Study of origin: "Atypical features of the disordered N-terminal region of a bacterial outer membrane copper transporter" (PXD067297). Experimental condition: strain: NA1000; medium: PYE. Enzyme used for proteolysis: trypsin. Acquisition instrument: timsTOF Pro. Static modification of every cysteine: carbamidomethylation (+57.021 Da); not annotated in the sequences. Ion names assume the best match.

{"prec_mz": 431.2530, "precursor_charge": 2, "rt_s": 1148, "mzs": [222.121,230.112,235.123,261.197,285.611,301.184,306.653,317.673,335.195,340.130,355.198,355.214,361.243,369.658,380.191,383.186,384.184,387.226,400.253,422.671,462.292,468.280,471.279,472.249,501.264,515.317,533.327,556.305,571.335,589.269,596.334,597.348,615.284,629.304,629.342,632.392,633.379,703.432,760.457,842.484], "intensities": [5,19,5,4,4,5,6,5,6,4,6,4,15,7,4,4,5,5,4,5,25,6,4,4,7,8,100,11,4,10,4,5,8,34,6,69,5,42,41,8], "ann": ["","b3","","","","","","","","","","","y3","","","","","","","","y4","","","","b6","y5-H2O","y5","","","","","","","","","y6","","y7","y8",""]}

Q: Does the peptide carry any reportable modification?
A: Modifications to report: none.

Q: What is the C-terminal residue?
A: K, that is, lysine.

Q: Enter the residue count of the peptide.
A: It has 9 residues.

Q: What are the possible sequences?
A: TGAVATTLK
Assignment confidence: 99%

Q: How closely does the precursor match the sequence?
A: The deviation from the calculated m/z of 431.2556 is -6.1 ppm.